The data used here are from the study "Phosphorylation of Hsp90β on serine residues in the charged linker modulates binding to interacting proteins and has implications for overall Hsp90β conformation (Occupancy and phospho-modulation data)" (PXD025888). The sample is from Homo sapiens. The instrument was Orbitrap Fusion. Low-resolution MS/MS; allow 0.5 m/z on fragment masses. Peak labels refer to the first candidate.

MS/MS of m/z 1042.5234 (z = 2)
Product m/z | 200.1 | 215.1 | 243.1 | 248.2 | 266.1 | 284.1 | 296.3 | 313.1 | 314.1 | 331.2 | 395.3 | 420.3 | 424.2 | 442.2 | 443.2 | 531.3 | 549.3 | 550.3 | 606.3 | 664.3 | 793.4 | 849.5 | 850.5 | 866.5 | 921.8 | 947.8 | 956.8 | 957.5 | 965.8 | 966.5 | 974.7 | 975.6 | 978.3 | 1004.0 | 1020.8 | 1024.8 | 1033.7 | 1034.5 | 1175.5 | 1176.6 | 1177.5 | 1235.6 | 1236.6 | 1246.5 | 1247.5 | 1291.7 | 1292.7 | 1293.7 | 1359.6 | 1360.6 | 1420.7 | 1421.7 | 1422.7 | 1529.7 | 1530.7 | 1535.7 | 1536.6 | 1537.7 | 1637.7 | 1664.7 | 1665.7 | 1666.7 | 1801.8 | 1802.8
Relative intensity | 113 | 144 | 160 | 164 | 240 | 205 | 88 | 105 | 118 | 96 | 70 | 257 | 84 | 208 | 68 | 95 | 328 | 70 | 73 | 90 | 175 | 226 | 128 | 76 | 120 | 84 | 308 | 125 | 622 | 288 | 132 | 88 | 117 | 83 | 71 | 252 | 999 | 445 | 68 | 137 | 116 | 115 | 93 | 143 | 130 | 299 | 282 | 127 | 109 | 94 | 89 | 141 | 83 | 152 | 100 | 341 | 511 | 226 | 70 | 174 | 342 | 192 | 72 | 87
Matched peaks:
m/z 284.1: y2 +EK(+8.01)
m/z 420.3: y3 +K(+8.01)
m/z 549.3: y4 +E
m/z 664.3: y5 +D
m/z 793.4: y6 +E
m/z 1235.6: y10
m/z 1529.7: y13 +AGR(+10.01)
m/z 978.3: y17^2+
m/z 243.1: b2 +EL
m/z 314.1: b3 +A
m/z 442.2: b4 +Q
m/z 849.5: b8
m/z 1176.6: b11 +PTE
m/z 1291.7: b12 +D
m/z 1420.7: b13 +E
m/z 1535.7: b14 +D
m/z 1664.7: b15 +E
m/z 965.8: b17^2+ +K(+8.01)E
m/z 266.1: y2-H2O
m/z 531.3: y4-H2O
m/z 296.3: b3-H2O
m/z 424.2: b4-H2O
m/z 215.1: a2
m/z 1033.7: precursor-H2O^2+
m/z 1034.5: precursor-NH3^2+
m/z 443.2: b4 13C
m/z 550.3: y4 13C
m/z 850.5: b8 13C
m/z 1177.5: b11 13C
m/z 1236.6: y10 13C
m/z 1292.7: b12 13C
m/z 1530.7: y13 13C
Candidate: ELAQIAGR(+10.01)PTEDEDEK(+8.01)EK(+8.01)
P(correct): 99%
Other contenders: none found
Mods: a heavy SILAC label on R8, a heavy SILAC label on K16 and a heavy SILAC label on K18 | Formula: C67[13C]18H140N16[15N]8O35 | Calculated monoisotopic mass: 2083.0280 Da | Mass error: +2.1 ppm | Matched intensity: 59% | Species: Homo sapiens | Observed mass: 2083.032 Da